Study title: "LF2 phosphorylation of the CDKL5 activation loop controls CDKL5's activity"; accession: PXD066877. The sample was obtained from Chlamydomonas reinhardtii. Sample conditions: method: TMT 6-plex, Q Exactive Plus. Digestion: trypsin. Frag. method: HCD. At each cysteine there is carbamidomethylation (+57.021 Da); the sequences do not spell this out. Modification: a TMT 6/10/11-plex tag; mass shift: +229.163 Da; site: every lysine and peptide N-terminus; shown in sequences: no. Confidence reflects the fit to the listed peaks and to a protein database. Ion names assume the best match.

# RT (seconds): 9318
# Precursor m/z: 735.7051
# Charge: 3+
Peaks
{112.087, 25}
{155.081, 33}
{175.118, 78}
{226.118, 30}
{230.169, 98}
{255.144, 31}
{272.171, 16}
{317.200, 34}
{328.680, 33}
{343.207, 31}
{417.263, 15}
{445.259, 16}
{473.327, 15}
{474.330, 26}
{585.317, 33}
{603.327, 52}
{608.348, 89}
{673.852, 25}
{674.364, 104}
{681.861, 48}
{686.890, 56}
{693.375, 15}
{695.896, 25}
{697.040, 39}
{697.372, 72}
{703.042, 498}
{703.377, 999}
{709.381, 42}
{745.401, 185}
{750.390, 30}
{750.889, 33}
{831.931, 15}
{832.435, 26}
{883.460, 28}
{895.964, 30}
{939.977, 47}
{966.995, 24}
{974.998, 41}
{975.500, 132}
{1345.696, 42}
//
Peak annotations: y1+ = 175.12; y2+ = 272.17; y3+ = 343.21; b1+ = 317.20; b3+ = 445.26; b5+ = 603.33; b6+ = 674.36; b7+ = 745.40; b16++ = 750.39; y2-NH3+ = 255.14; y6-H3PO4+ = 608.35; y15-H3PO4++ = 681.86; y19-H3PO4++ = 831.93; y21-H3PO4++ = 895.96; b5-H2O+ = 585.32; b21-H3PO4++ = 967.00; a3+ = 417.26; p-H3PO4+++ = 703.04; internal-PG = 155.08; internal-APG = 226.12; imm(R-NH3) = 112.09; tag ion = 230.17; p-H3PO4+++ iso1 = 703.38; b16++ iso1 = 750.89; y19-H3PO4++ iso1 = 832.44
Best hit: SGAGTAAPGASGSAARPVS[Phospho]APR
Conf.: high, 85%
Lower-ranked matches: something else (very low, 15%)
Mods: phosphorylation on S19; Mass error: +1.5 ppm; Share of listed intensity explained: 80%; Bond coverage: 9 of 21; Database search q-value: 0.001; Protein's organism: Chlamydomonas reinhardtii; Precursor neutral mass: 2204.093 Da